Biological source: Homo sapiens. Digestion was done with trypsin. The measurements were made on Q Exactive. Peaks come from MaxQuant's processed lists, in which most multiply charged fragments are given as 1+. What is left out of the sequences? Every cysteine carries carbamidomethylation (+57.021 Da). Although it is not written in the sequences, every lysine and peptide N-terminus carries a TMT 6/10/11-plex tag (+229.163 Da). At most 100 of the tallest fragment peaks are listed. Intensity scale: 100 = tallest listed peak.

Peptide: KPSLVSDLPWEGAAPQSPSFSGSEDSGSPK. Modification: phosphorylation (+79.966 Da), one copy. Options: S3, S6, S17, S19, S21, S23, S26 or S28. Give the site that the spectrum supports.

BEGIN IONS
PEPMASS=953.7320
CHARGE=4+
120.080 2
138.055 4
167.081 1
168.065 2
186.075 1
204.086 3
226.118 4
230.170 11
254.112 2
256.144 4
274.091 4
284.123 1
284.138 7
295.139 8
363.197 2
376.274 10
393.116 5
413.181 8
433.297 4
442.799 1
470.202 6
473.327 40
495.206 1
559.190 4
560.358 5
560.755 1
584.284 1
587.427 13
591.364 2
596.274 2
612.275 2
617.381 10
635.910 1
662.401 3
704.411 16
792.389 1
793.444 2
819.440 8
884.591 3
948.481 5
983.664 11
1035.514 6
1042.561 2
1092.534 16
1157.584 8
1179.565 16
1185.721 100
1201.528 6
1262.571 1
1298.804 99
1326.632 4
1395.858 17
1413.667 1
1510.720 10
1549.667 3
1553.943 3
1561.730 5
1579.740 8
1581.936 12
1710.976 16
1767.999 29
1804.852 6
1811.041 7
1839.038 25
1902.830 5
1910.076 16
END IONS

The assignment to S17 agrees with y12 at 1413.667 and y13 at 1510.720, while the assignment to S19 does not. Checked against y10 at 1179.565, y11 at 1326.632 and y13 at 1510.720: S17 fits, no fit for S21. Judged by y9 at 1092.534, y10 at 1179.565 and y13 at 1510.720, the fit is to S17 and not to S23. Answer: S17 (KPSLVSDLPWEGAAPQS[+79.9663]PSFSGSEDSGSPK).

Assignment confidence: 99%
Labelled peaks:
y1: 376.274
y2: 473.327
y3: 560.358
y4: 617.381
y5: 704.411
y6: 819.440
y7: 948.481
y8: 1035.514
y9: 1092.534
y10: 1179.565
y11: 1326.632
y12: 1413.667
y13: 1510.720
y16: 1902.830
b1: 587.427
b4: 884.591
b4^2+: 442.799
b5: 983.664
b7: 1185.721
b8: 1298.804
b9: 1395.858
b10: 1581.936
b11: 1710.976
b12: 1767.999
b13: 1839.038
b14: 1910.076
y14-98: 1579.740
y16-98: 1804.852
a10: 1553.943
a13: 1811.041
int PQ: 226.118
int PW-28: 256.144
int PW: 284.138
int PQS[+79.9663]: 393.116
int PWE: 413.181
int PWEG: 470.202
int PWEGAA: 612.275
F immonium: 120.080
intact tag: 230.170